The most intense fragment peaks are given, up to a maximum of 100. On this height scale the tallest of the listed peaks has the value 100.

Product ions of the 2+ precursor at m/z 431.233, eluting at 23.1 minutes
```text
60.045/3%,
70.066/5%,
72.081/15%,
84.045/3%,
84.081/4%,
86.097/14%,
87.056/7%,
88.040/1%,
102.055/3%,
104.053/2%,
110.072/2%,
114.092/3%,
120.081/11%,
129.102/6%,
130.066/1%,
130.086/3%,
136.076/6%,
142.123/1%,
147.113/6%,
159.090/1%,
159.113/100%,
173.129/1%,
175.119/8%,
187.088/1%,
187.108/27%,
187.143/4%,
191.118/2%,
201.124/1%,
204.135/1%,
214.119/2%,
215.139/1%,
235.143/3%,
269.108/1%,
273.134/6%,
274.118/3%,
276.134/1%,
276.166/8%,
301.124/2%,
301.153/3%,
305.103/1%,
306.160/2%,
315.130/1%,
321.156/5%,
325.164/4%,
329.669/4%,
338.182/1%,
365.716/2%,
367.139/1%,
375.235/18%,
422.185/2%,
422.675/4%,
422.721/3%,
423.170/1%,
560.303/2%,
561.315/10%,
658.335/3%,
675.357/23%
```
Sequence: SVNWVTR
Conf.: 99%
Calculated monoisotopic mass: 860.4505 Da
Cleavages seen: 5 of 6
Source protein: thioredoxin-disulfide reductase (NADPH) (PSYICH_LOCUS8574, A0A9P0GGZ1)
Position in protein: 158-164
Order taken from the database: S1-V2
Fragment assignments: {"a(1)": 60.045, "imm(V)": 72.081, "imm(N)": 87.056, "imm(W)": 159.090, "a(2)": 159.113, "internal VT-CO": 173.129, "y(1)": 175.119, "b(2)": 187.108, "internal VT": 201.124, "internal VN": 214.119, "y(2)": 276.166, "b(3)": 301.153, "y(5)-NH3^2": 329.669, "y(5)^2": 338.182, "y(3)": 375.235, "precursor-NH3^2": 422.721, "y(4)": 561.315, "y(5)-NH3": 658.335, "y(5)": 675.357}

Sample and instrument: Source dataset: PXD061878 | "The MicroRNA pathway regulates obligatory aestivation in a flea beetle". The sample was taken from Psylliodes chrysocephalus. Conditions of this sample: material: whole body, adult females (pool of 4). Enzymatic digestion was performed using trypsin. Acquired on Q Exactive with HCD.